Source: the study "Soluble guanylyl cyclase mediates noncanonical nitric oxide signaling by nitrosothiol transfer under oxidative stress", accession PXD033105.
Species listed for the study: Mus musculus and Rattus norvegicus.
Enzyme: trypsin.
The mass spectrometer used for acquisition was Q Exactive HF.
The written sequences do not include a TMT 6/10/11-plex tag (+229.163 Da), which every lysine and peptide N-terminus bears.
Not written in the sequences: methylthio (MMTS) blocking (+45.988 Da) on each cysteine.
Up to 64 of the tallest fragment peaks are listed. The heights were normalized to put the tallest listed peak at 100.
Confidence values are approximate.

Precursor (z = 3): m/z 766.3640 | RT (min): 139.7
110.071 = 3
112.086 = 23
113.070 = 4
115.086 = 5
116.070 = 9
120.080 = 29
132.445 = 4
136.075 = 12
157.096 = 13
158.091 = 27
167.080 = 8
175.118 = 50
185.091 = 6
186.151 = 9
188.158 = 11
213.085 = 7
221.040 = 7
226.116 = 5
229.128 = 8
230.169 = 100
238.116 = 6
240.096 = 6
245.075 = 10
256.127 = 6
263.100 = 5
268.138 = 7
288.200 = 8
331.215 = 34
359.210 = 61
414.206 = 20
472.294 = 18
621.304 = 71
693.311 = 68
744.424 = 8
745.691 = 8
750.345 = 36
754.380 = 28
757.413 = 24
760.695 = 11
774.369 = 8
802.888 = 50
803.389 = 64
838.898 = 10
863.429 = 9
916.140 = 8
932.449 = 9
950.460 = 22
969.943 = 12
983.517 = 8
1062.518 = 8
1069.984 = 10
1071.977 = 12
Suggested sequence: EFDELSPSAQRDACLNAR [fairly confident, 90%]
Modified residues: only the fixed ones | Elemental formula: C92[13C]4H154N27[15N]O33S2 | Error: -3.4 ppm | Explained intensity: 75% | Cleavages seen: 7 of 17 | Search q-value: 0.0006 | Neutral mass: 2296.070 Da | Order taken from the database: F2-D3, P7-D12, A13-A17
Peaks accounted for:
110.071 = 3 none
112.086 = 23 imm R-NH3
113.070 = 4 none
115.086 = 5 none
116.070 = 9 none
120.080 = 29 imm F
132.445 = 4 none
136.075 = 12 none
157.096 = 13 int SP-CO
158.091 = 27 y1-NH3
167.080 = 8 int SP-H2O
175.118 = 50 y1
185.091 = 6 int SP
186.151 = 9 none
188.158 = 11 none
213.085 = 7 none
221.040 = 7 int AC
226.116 = 5 none
229.128 = 8 y2-NH3
230.169 = 100 whole tag
238.116 = 6 int PSA-H2O
240.096 = 6 none
245.075 = 10 int DE
256.127 = 6 int PSA
263.100 = 5 int FD
268.138 = 7 none
288.200 = 8 none
331.215 = 34 a1
359.210 = 61 b1
414.206 = 20 none
472.294 = 18 none
621.304 = 71 b3
693.311 = 68 y6
744.424 = 8 none
745.691 = 8 none
750.345 = 36 b4
754.380 = 28 none
757.413 = 24 none
760.695 = 11 none
774.369 = 8 y14++
802.888 = 50 b12++
803.389 = 64 b12++ 13C
838.898 = 10 y15++
863.429 = 9 b5
916.140 = 8 none
932.449 = 9 b6-H2O
950.460 = 22 b6
969.943 = 12 y17++
983.517 = 8 none
1062.518 = 8 none
1069.984 = 10 none
1071.977 = 12 none